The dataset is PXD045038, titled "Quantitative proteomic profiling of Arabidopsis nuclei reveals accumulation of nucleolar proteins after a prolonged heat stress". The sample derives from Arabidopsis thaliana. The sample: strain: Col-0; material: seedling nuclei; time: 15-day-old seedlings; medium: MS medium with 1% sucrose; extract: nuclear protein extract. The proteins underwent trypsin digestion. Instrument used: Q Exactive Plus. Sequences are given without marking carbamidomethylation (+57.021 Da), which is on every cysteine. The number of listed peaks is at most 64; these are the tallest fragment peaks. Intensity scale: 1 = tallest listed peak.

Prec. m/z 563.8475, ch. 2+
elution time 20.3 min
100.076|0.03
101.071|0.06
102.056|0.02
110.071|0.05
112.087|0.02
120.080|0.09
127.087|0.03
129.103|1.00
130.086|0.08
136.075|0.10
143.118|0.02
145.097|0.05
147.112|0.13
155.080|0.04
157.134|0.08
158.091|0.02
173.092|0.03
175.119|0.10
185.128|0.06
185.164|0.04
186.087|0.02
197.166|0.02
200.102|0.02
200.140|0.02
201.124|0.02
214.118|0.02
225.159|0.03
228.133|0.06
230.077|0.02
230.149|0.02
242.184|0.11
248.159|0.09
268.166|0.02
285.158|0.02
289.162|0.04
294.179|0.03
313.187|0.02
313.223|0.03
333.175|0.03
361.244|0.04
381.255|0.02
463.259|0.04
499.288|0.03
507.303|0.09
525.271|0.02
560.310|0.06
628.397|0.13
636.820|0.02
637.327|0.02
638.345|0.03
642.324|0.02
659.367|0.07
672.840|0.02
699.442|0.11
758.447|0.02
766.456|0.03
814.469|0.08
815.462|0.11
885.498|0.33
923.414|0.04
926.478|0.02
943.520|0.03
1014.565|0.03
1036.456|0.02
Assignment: LKADAPGLITK
P(correct): 0.99
Other candidates: nothing close
Modifications: none; Theoretical neutral mass: 1125.6758 Da; Mass error: +4.2 ppm; Bonds covered: 8 of 10; Precursor neutral mass: 1125.680 Da; Stretches of unproven order: P6-L8
Assigned peaks:
- y1-H2O, 129.103
- y1-NH3, 130.086
- y1, 147.112
- b2-NH3, 225.159
- y2-H2O, 230.149
- b2, 242.184
- y2, 248.159
- internal PGL, 268.166
- b3, 313.223
- y3, 361.244
- b5, 499.288
- y10^2, 507.303
- y6, 628.397
- y7, 699.442
- b8, 766.456
- y8, 814.469
- y9, 885.498
Probable co-eluting peptide: IAQGVVGAVADK, 2+, precursor 564.33. Ions: b2 185.128, b3 313.187, y3 333.175, y9 815.462, y10 943.520